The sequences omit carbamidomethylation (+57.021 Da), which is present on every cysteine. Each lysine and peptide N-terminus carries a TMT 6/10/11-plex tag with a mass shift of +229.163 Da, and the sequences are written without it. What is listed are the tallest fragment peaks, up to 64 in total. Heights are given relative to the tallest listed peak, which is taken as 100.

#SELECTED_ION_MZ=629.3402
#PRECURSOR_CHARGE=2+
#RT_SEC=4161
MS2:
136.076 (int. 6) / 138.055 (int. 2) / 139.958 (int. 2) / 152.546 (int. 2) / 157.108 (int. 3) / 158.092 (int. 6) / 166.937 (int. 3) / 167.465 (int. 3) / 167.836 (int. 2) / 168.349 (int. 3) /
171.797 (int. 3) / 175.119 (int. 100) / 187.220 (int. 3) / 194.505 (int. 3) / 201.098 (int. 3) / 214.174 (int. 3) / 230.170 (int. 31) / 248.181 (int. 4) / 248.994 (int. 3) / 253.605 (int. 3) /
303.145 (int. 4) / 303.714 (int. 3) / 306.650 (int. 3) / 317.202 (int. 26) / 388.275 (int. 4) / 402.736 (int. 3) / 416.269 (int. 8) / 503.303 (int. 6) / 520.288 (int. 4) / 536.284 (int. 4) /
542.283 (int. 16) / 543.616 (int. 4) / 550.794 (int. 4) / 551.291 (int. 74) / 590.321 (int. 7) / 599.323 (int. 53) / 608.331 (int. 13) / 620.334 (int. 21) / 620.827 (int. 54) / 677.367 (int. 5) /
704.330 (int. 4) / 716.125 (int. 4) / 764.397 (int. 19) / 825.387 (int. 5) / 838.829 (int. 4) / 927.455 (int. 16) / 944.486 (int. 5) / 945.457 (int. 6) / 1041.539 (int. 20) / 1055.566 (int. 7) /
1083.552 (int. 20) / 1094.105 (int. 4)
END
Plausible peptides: {"SVSSSSYRR": "99%"}
PTMs: only the fixed ones
Molecular formula: C49[13C]4H89N16[15N]O18
Monoisotopic mass: 1256.6676 Da
Error: -1.4 ppm
Share of listed intensity explained: 57%
Backbone bonds with an ion: 7 of 8
Protein: Vimentin (VIM, P08670)
Position in protein: 5-13
Taxon: Homo sapiens
Neutral mass: 1256.666 Da
Labelled peaks:
y1: 175.119
b1: 317.202
b2: 416.269
b3: 503.303
b5: 677.367
b6: 764.397
b7: 927.455
b8: 1083.552
b8++: 542.283
y1-H2O: 157.108
y1-NH3: 158.092
y7-NH3: 825.387
a2: 388.275
a8: 1055.566
p-H2O++: 620.334
p-NH3++: 620.827
immonium Y: 136.076
cleaved tag: 230.170

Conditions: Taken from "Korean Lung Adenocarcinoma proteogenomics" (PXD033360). Taxonomy: Homo sapiens. Experimental condition: material: lung tissue; clinical group: never-smoker lung adenocarcinoma without EGFR or ALK alteration; extract: tryptic peptides, high-pH reversed-phase fraction, global proteome; fraction: 18. Protease used: trypsin. The spectra come from Q Exactive, and fragmentation was by HCD.